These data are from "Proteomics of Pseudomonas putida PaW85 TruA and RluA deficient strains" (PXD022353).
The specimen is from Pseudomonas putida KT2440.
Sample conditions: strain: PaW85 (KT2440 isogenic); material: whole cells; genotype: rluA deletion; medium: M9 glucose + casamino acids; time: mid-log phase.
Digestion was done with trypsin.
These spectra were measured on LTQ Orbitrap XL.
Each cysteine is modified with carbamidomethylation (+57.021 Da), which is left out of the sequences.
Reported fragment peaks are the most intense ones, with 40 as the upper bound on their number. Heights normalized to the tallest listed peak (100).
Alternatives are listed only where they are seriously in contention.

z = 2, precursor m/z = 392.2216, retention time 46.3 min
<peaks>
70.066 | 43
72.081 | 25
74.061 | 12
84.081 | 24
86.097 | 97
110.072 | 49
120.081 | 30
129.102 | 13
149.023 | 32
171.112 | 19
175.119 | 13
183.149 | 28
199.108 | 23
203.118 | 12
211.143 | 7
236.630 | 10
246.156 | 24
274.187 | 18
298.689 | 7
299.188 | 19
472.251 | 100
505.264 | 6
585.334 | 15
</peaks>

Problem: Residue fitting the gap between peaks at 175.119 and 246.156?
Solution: The separation is 71.037, consistent with alanine (A) at residue mass 71.037.

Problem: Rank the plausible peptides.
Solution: TPIPEAR (95%)

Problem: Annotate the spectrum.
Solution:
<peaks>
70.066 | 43 imm P
72.081 | 25 ?
74.061 | 12 a1
84.081 | 24 ?
86.097 | 97 imm L/I
110.072 | 49 ?
120.081 | 30 ?
129.102 | 13 ?
149.023 | 32 ?
171.112 | 19 a2
175.119 | 13 y1
183.149 | 28 internal PI-CO
199.108 | 23 b2
203.118 | 12 ?
211.143 | 7 internal PI
236.630 | 10 y4²⁺
246.156 | 24 y2
274.187 | 18 ?
298.689 | 7 ?
299.188 | 19 ?
472.251 | 100 y4
505.264 | 6 ?
585.334 | 15 y5
</peaks>

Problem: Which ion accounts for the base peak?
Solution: The ion y4 accounts for m/z 472.251: the last 4 residues (PEAR), charge 1+.

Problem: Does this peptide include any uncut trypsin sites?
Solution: No missed cleavages.

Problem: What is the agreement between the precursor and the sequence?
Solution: The mass error is 0.0 ppm, as the calculated m/z is 392.2216.

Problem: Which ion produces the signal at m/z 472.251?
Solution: At m/z 472.251: y4, corresponding to the last 4 residues (PEAR), charge 1+.